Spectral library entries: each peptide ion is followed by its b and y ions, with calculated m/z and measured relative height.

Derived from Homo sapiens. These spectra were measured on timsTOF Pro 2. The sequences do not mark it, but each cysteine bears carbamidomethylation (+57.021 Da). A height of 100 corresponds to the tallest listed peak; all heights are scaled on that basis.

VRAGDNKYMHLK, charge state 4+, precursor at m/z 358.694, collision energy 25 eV
256.177=32 (b2)
260.197=22 (y2)
384.235=36 (b4)
397.256=29 (y3)
499.262=100 (b5)
528.296=51 (y4)
613.305=26 (b6)
691.360=62 (y5)
741.400=26 (b7)

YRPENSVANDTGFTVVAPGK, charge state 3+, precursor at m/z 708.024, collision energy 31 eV
301.187=78 (y3)
372.224=70 (y4)
374.175=76 (b6(2+))
459.227=53 (b8(2+))
471.293=48 (y5)
516.249=66 (b9(2+))
546.267=33 (b4)
570.361=52 (y6)
573.762=57 (b10(2+))
603.312=52 (y12(2+))
624.286=100 (b11(2+))
638.830=43 (y13(2+))
652.797=46 (b12(2+))
660.310=34 (b5)
671.409=59 (y7)
726.331=52 (b13(2+))
747.342=87 (b6)
788.902=50 (y16(2+))
818.477=38 (y8)
826.389=38 (b15(2+))
846.410=62 (b7)
853.423=58 (y17(2+))
875.499=79 (y9)
875.923=50 (b16(2+))
911.442=20 (b17(2+))
917.448=52 (b8)
976.546=48 (y10)
988.479=59 (b19(2+))
1031.490=48 (b9)
1091.573=35 (y11)
1146.517=36 (b10)
1205.616=7 (y12)
1276.653=14 (y13)
1304.587=39 (b12)

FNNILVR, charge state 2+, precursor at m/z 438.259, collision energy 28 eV
262.119=37 (b2)
274.187=35 (y2)
376.162=32 (b3)
387.271=28 (y3)
500.355=52 (y4)
614.398=73 (y5)
728.441=100 (y6)

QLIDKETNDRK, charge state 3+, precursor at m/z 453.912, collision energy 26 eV
303.214=46 (y2)
317.169=33 (y5(2+))
418.241=33 (y3)
445.738=72 (y7(2+))
503.252=100 (y8(2+))
529.262=29 (b9(2+))
532.284=29 (y4)
559.794=46 (y9(2+))
607.312=71 (b10(2+))
616.336=33 (y10(2+))
633.331=93 (y5)
762.374=48 (y6)
890.469=44 (y7)
1005.496=34 (y8)